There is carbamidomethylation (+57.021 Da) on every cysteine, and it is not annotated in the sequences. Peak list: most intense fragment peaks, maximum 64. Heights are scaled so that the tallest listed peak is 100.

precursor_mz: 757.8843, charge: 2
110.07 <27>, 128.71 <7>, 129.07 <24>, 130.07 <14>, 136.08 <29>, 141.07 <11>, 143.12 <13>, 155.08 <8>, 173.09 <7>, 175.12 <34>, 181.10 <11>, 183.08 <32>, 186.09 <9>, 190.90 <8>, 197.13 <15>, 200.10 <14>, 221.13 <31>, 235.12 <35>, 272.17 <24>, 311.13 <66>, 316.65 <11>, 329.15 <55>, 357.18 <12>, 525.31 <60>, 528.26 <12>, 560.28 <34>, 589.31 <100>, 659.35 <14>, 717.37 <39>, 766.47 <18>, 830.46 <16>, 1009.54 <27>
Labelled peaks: y1 (175.12); y5 (589.31); y6 (717.37); y7 (830.46); b3 (329.15); y5-CH4SO (525.31); y9-CH4SO (1009.54); b2-H2O (183.08); b3-H2O (311.13); a2 (173.09); internal-PG (155.08); internal-AQ (200.10); internal-QID (357.18)
Ranked matches:
  EAQIDQIQPGLM(ox)R (90%)
Modified residues: oxidation on M12 | Molecular formula: C63H107N19O22S | Precursor error: -1.2 ppm | Matched intensity: 58% | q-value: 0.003 | Source protein: Protein translocase subunit SecA (secA, Q55357) | Location: 854-866 | Protein's organism: Synechococcus elongatus | Residues the ladder does not order: E1-Q3, I4-Q6, P9-M12

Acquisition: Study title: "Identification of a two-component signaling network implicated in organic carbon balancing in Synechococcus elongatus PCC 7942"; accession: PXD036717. Taxonomy: Synechococcus elongatus PCC 7942 = FACHB-805. Experimental condition: strain: PCC 7942; material: cells; genotype: sucrose export strain (CscB-SPS); extract: streptavidin-enriched biotinylated proteins; comparison: RpaA-APEX2 bait versus parent strain without fusion. Cleaved with trypsin. Note that the instrument was Q Exactive. Fragment m/z values are singly charged equivalents where a charge could be assigned, and as recorded otherwise.